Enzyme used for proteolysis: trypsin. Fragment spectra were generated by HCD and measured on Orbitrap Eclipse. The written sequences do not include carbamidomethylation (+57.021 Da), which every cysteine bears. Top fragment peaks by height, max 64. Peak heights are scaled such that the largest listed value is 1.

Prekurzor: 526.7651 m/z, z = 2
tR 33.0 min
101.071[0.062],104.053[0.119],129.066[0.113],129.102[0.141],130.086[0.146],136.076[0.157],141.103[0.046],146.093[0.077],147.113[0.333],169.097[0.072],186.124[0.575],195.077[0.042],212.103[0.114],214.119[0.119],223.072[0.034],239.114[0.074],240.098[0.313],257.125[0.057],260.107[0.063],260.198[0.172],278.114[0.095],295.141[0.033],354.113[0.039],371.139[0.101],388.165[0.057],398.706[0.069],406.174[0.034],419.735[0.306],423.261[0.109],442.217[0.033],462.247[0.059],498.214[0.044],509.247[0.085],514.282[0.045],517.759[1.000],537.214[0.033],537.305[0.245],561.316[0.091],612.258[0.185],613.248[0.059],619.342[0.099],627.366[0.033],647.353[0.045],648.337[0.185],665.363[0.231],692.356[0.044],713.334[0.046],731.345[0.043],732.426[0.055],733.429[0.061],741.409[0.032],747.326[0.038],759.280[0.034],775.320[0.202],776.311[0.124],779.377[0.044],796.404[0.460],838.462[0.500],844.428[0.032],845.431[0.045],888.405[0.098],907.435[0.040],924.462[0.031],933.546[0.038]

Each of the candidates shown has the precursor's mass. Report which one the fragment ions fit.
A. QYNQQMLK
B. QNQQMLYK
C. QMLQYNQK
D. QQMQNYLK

Candidate D. Matched b and y ions: 5 for A, 3 for B, 3 for C and 10 for D.

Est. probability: 99%
Peak labels: 147.11 y1 | 260.20 y2 | 423.26 y3 | 537.31 y4 | 665.36 y5 | 796.40 y6 | 398.71 y6++ | 924.46 y7 | 257.13 b2 | 388.17 b3 | 129.10 y1-H2O | 130.09 y1-NH3 | 648.34 y5-NH3 | 779.38 y6-NH3 | 907.44 y7-NH3 | 239.11 b2-H2O | 240.10 b2-NH3 | 371.14 b3-NH3 | 498.21 b4-H2O | 612.26 b5-H2O | 775.32 b6-H2O | 776.31 b6-NH3 | 888.41 b7-H2O | 101.07 a1 | 517.76 precursor-H2O++ | 260.11 int QM | 278.11 int NY | 406.17 int QNY | 537.21 int MQNY | 104.05 immonium M | 136.08 immonium Y
Likely interfering peptide: RGNNTTSLLSQSVAK [z=3] - 442.22 b4 | 619.34 y6 | 731.35 b7 | 732.43 y7 | 844.43 b8